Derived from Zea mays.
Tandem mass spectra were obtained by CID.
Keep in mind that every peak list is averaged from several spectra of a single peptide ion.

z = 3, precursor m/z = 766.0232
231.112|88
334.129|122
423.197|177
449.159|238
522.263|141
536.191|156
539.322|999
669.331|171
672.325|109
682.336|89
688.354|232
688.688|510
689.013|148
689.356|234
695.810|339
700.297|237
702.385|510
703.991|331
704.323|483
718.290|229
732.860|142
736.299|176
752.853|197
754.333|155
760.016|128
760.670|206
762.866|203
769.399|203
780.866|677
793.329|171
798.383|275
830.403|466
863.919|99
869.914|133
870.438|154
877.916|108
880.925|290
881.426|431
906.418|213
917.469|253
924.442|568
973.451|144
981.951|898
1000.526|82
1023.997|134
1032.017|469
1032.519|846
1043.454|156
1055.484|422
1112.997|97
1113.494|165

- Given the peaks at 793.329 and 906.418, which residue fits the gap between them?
  The distance between the peaks is 113.089, which fits the residue mass of leucine or isoleucine (L/I), 113.084.

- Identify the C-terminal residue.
  The residue is arginine (R).

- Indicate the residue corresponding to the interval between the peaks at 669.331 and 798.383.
  The residue matching the gap of 129.052 is glutamate (E), residue mass 129.043.

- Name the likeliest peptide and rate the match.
  1. ADFDSTVGIHPSAAEEFVTM[+15.9949]R - 99%

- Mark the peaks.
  {"y3+": 423.197, "y4+": 522.263, "y5+": 669.331, "y6+": 798.383, "y12++": 695.810, "y14++": 780.866, "y15++": 830.403, "y16++": 880.925, "y17++": 924.442, "y18++": 981.951, "y19++": 1055.484, "y19+++": 703.991, "y20++": 1112.997, "b3+": 334.129, "b4+": 449.159, "b5+": 536.191, "b7+": 736.299, "b8+": 793.329, "b9+": 906.418, "b10+": 1043.454, "y18-NH3++": 973.451, "b7-H2O+": 718.290, "precursor-H2O+++": 760.016, "y19+++ isotope": 704.323, "y16++ isotope": 881.426, "y20++ isotope": 1113.494}